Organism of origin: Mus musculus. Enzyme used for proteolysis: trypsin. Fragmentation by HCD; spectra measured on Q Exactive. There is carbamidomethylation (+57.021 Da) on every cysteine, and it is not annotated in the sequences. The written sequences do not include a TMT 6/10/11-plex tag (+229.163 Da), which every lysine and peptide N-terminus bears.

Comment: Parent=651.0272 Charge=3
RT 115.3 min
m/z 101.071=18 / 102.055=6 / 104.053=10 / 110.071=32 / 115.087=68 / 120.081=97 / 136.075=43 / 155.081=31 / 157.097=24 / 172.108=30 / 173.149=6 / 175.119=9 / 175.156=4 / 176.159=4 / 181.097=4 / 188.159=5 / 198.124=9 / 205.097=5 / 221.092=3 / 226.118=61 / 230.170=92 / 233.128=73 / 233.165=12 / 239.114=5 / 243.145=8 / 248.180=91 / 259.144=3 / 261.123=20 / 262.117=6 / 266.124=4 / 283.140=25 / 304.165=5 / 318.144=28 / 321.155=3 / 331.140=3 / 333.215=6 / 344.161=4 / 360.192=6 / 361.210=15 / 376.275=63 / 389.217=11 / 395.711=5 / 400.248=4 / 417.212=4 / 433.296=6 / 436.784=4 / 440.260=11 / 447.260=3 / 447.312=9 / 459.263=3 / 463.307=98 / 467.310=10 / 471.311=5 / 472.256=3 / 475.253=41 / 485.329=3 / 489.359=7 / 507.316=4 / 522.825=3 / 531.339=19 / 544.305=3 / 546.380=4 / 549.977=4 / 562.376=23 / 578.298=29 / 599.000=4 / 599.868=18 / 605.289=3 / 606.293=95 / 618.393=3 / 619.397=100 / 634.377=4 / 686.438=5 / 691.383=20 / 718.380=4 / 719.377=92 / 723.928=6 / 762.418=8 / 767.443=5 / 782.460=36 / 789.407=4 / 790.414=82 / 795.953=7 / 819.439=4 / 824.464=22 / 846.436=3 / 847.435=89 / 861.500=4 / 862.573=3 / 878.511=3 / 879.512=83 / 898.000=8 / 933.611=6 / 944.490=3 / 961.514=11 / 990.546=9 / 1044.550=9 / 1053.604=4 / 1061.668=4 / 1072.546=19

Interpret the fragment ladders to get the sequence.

In neutral form, the 3+ precursor at m/z 651.0272 has a mass of 1950.060 Da.

Here is the y series, read from the C-terminus and starting from water plus a proton (19.018):
y1 376.275: +357.257 = K(+229.16)
y2 463.307: +87.032 = S
y3 562.376: +99.069 = V
y4 619.397: +57.021 = G
y5 782.460: +163.063 = Y
y6 879.512: +97.052 = P
End of the y ladder to MH+: 1071.56 = an unread stretch

From the N-terminus, the b series, with one proton (1.007) as its origin:
b1 361.210: +360.203 = M with the terminal +229.16
b2 475.253: +114.043 = N
b3 606.293: +131.040 = M
b4 719.377: +113.084 = L/I
b5 790.414: +71.037 = A
b6 847.435: +57.021 = G
b7 944.490: +97.055 = P
b8 1072.546: +128.056 = Q

Matched peptide: MNMLAGPQPYGVSK. Calculated mass: 1950.047 Da. The mass differences alone cannot distinguish L from I.

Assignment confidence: 90%
Annotation:
mz,ion
376.275,y1
463.307,y2
562.376,y3
619.397,y4
782.460,y5
879.512,y6
440.260,y6^2
361.210,b1
475.253,b2
606.293,b3
719.377,b4
790.414,b5
847.435,b6
944.490,b7
1072.546,b8
861.500,y6-18
990.546,y7-17
544.305,y8-17^2
333.215,a1
447.260,a2
578.298,a3
691.383,a4
762.418,a5
819.439,a6
1044.550,a8
155.081,int GP
157.097,int GV
198.124,int PQ-28
221.092,int YG
226.118,int PQ
233.128,int PY-28
261.123,int PY
283.140,int GPQ
318.144,int PYG
417.212,int PYGV
101.071,imm. Q
104.053,imm. M
136.075,imm. Y
230.170,intact tag